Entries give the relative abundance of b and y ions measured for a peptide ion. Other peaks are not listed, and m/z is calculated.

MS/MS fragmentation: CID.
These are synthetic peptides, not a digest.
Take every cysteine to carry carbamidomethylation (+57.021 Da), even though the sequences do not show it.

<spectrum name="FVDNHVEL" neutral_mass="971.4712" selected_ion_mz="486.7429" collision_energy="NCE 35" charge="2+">
<masses>247.1441 249.1396 261.1445 306.1610 307.1401 356.6743 360.2129 362.1711 413.2087 421.1956 476.2140 497.2718 611.3148 613.2729 712.3413 726.3417 825.4101 841.3839</masses>
<heights>282 2 35 4 3 34 16 37 14 482 7 17 54 43 167 999 68 314</heights>
<assignment>"b2" "y4++" "y2" "y5++" "b5++" "b6++" "y3" "b3" "y7++" "b7++" "b4" "y4" "y5" "b5" "b6" "y6" "y7" "b7"</assignment>
</spectrum>

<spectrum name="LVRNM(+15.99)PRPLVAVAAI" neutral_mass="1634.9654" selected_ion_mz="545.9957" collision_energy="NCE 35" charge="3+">
<masses>185.1341 203.1390 213.1598 242.1555 274.1761 364.1996 369.2609 373.2445 442.2502 444.2816 455.2976 596.8528 632.3713 634.3632 656.4341 681.9056 712.4138 717.4241 727.3920 752.9427 753.4869 909.5880</masses>
<heights>1 27 1 1 16 1 1 5 1 4 46 15 30 1 1 127 1 474 1 999 999 1</heights>
<assignment>"b3++" "y2" "b2" "b4++" "y3" "b6++" "b3" "y4" "b7++" "y5" "y9++" "b10++" "b11++" "y12++" "y7" "b12++" "y13++" "b13++" "b6" "b14++" "y8" "y9"</assignment>
</spectrum>

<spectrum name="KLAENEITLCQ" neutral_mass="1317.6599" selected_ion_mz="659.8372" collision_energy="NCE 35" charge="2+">
<masses>242.1863 307.1071 313.2234 343.1794 420.1911 442.2660 450.2453 506.7873 521.2388 556.3090 586.8026 634.3229 685.3515 763.3655 798.4356 877.4084 899.4833 1006.4510 1012.5673 1077.4882 1172.5980 1190.5721</masses>
<heights>15 514 29 7 143 50 13 32 446 39 251 117 91 43 644 59 367 33 999 60 545 13</heights>
<assignment>"b2" "y2" "b3" "b6++" "y3" "b4" "b8++" "b9++" "y4" "b5" "b10++" "y5" "b6" "y6" "b7" "y7" "b8" "y8" "b9" "y9" "b10" "y10"</assignment>
</spectrum>

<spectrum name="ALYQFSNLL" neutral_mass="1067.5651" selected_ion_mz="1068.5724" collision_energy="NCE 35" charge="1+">
<masses>348.1918 359.2289 476.2504 593.3293 623.3188 710.3508 721.3879 824.3937 884.4512 937.4778 997.5353</masses>
<heights>5 1 12 72 95 49 67 157 124 999 4</heights>
<assignment>"b3" "y3" "b4" "y5" "b5" "b6" "y6" "b7" "y7" "b8" "y8"</assignment>
</spectrum>

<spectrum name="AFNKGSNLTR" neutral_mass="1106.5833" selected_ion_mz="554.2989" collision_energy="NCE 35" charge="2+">
<masses>175.1190 219.1128 276.1666 303.1557 324.1772 333.1557 360.1772 388.2247 389.2507 445.2462 461.2507 467.2431 503.2936 518.7803 590.3256 605.3042 647.3471 719.3471 775.4421 832.4312 889.4850 933.4789</masses>
<heights>49 79 56 11 11 53 9 74 53 393 63 57 75 191 105 21 999 27 159 47 206 31</heights>
<assignment>"y1" "b2" "y2" "b6++" "y6++" "b3" "b7++" "y7++" "y3" "y8++" "b4" "b9++" "y4" "y9++" "y5" "b6" "y6" "b7" "y7" "b8" "y8" "b9"</assignment>
</spectrum>